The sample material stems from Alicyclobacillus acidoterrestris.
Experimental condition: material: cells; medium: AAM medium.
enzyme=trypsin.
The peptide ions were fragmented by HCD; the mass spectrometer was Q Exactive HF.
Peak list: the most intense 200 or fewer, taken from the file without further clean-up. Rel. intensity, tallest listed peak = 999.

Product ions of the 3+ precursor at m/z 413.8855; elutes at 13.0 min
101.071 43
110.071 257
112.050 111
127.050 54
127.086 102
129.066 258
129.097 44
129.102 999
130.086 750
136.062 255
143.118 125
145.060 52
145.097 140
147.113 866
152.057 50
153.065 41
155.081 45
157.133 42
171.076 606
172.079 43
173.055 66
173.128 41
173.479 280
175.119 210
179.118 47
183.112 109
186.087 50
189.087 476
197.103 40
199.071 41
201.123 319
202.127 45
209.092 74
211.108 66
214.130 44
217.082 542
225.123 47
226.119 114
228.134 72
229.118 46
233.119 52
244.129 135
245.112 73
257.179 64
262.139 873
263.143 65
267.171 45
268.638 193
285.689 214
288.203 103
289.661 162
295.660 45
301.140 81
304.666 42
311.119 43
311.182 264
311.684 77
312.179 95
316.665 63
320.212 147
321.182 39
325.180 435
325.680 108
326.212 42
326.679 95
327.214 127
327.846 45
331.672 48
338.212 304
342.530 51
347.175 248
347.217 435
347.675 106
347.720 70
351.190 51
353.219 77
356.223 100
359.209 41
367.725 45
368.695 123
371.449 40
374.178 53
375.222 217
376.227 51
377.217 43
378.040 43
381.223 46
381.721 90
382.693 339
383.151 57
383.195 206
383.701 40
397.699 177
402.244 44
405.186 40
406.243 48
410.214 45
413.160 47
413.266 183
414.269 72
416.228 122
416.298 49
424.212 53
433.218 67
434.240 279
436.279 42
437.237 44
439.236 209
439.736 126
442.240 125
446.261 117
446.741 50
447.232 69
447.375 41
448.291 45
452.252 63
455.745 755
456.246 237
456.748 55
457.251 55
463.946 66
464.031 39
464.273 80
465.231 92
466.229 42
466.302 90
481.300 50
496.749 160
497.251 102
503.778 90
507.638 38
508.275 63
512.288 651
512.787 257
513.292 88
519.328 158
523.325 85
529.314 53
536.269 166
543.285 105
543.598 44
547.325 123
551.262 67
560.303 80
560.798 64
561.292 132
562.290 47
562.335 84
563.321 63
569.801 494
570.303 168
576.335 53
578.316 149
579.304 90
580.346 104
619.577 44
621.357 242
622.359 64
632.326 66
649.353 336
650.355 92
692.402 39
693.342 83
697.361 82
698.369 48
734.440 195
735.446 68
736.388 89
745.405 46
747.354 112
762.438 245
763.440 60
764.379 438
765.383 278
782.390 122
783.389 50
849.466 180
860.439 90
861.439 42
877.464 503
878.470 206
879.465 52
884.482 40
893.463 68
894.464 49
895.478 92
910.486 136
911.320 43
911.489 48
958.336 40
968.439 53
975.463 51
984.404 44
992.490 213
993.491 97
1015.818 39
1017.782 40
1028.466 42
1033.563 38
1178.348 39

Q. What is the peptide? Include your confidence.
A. TDIGRHNALDK
Reliability: 99%

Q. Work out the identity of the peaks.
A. y1 = 147.113, y2 = 262.139, y3 = 375.222, y4 = 446.261, y5 = 560.303, y6 = 697.361, y8 = 910.486, y8^2+ = 455.745, y9^2+ = 512.288, y10^2+ = 569.801, b2 = 217.082, b5 = 543.285, b7^2+ = 397.699, b8^2+ = 433.218, y1-18 = 129.102, y1-17 = 130.086, y2-18 = 244.129, y2-17 = 245.112, y8-17 = 893.463, y8-18^2+ = 446.741, y8-17^2+ = 447.232, y9-17^2+ = 503.778, y10-18^2+ = 560.798, y10-17^2+ = 561.292, b2-18 = 199.071, b6-18^2+ = 331.672, b8-18^2+ = 424.212, a2 = 189.087, IGR internal = 327.214, GRH internal = 351.190, DIGR internal = 442.240, IGRH internal = 464.273, GRHN internal = 465.231, imm. H = 110.071, y2 isotope = 263.143, y3 isotope = 376.227, y8^2+ isotope = 456.246, y8^2+ 2nd isotope = 456.748, y8^2+ 3rd isotope = 457.251, y9^2+ isotope = 512.787, y9^2+ 2nd isotope = 513.292, y10^2+ isotope = 570.303, y6 isotope = 698.369, y8-17 isotope = 894.464, y8 isotope = 911.489